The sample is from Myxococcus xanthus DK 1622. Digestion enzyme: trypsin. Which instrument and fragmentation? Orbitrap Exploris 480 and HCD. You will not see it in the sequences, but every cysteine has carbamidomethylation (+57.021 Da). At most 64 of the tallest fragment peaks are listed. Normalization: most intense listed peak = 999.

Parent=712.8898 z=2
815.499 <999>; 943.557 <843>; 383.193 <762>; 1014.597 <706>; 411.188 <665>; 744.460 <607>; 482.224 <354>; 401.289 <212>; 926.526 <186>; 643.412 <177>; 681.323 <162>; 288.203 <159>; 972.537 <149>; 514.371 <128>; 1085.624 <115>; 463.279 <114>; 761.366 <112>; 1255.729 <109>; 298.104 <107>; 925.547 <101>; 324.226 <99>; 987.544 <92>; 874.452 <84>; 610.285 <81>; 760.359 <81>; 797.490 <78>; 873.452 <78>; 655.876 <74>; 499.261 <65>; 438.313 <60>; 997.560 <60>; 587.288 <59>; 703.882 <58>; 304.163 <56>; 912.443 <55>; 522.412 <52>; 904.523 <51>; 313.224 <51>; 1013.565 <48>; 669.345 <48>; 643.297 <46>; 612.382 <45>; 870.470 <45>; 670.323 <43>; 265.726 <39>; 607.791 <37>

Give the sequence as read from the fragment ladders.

For precursor m/z 712.8898 and charge 2+: neutral mass 1423.765 Da.

y series (read from the C-terminus; start 19.018, water plus a proton):
y2 288.203: +269.185 = perhaps L/I + R (order unknown)
y3 401.289: +113.086 = L/I
y4 514.371: +113.082 = L/I
y5 643.412: +129.041 = E
y6 744.460: +101.048 = T
y7 815.499: +71.039 = A
y8 943.557: +128.058 = Q
y9 1014.597: +71.040 = A
Mass difference, last y ion to MH+: 410.18 = an open gap

Starting from a proton (1.007), the b series reads from the N-terminus:
b 298.104: +297.097 = perhaps C(+57.02) + H (order unknown)
b 411.188: +113.084 = L/I
b 482.224: +71.036 = A
b 610.285: +128.061 = Q
b 681.323: +71.038 = A

Together the steps give [gap 297.097]LAQATELL[gap 269.185], with each open stretch written as its mass. Any L could be I.

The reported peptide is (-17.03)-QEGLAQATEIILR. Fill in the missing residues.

297.097: (-17.03)-QEG, 297.096 by calculation
269.185: LR, 269.185 by calculation
Its calculated mass is 1423.767 Da, and the precursor gives 1423.765.

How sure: 99%
Peaks accounted for: 288.203 y2 | 298.104 b3 | 383.193 a4 | 401.289 y3 | 411.188 b4 | 463.279 y8-18^2+ | 482.224 b5 | 514.371 y4 | 610.285 b6 | 643.412 y5 | 681.323 b7 | 703.882 parent-18^2+ | 744.460 y6 | 797.490 y7-18 | 815.499 y7 | 925.547 y8-18 | 926.526 y8-17 | 943.557 y8 | 997.560 y9-17 | 1014.597 y9